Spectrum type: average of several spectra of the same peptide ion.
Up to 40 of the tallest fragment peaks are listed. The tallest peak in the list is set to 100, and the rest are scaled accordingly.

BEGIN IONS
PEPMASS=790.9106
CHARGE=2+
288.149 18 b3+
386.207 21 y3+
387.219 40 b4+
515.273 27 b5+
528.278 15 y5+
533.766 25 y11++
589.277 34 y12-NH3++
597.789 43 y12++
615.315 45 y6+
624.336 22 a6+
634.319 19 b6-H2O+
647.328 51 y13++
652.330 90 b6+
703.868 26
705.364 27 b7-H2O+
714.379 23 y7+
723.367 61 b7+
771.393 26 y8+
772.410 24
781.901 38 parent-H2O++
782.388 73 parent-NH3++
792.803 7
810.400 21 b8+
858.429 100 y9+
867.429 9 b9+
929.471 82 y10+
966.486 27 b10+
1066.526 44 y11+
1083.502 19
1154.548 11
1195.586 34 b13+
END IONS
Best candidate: SSLVQHASGVSAAPNR (prob. 0.99)
Modifications: none
Bonds covered: 10 of 15

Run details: The sample was sourced from Zea mays. Fragmented using CID.